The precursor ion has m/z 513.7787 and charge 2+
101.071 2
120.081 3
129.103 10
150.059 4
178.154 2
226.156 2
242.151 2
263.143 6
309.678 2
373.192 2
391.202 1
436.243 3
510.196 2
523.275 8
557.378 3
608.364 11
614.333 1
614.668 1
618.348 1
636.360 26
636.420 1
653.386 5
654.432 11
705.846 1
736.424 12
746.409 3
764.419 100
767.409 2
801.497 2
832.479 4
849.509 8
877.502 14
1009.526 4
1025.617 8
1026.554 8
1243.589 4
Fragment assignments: 150.059 [y1 +M], 263.143 [y2 +I], 391.202 [y3 +Q], 436.243 [b4], 523.275 [b5 +S], 636.360 [b6 +I], 764.419 [b7 +Q], 877.502 [b8 +I], 373.192 [y3-H2O], 618.348 [b6-H2O], 309.678 [b6-H2O 2+], 746.409 [b7-H2O], 608.364 [a6], 736.424 [a7], 849.509 [a8], 1026.554 [p], 242.151 [IQ internal], 101.071 [immonium Q]
Peptide: ARAHSIQIM (confidence 0.99)
Molecular formula: C43H75N15O12S; Calculated monoisotopic mass: 1025.5440 Da; Mass error: -1.2 ppm; Bonds covered: 5 of 8; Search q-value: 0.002; Precursor neutral mass: 1025.543 Da

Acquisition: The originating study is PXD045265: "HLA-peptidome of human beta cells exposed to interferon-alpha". Organism: Homo sapiens. Sample conditions: strain: ECN90 beta-cell line; material: pancreatic beta cells; treatment: interferon-alpha; fraction: odd HPLC fractions pool. The analysis was done without digesting the sample with a protease. The instrument used was Q Exactive HF.